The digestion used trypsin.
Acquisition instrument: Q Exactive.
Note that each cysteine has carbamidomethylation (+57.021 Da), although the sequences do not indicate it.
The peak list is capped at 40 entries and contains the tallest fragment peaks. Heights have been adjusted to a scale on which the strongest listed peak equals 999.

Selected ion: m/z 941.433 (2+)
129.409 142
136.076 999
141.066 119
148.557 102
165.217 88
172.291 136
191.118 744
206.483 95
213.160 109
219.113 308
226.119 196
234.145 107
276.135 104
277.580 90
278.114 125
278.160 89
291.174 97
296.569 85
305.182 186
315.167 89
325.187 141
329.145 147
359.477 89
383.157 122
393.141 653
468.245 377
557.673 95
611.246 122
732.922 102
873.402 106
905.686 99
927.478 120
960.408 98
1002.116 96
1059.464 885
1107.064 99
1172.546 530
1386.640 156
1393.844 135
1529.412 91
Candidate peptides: {"AFYNDVLGEFEEYASK": "almost certain"}
Modified residues: none
Formula: C87H120N18O29
Monoisotopic mass: 1880.8469 Da
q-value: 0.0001
Observed mass: 1880.851 Da
Fragment matches: {"immonium Y": 136.076, "a2": 191.118, "VL internal": 213.160, "b2": 219.113, "y2": 234.145, "YN internal": 278.114, "y3": 305.182, "NDV internal": 329.145, "YND internal": 393.141, "y4": 468.245, "b5": 611.246, "y7": 873.402, "y9": 1059.464, "y10": 1172.546, "y12": 1386.640}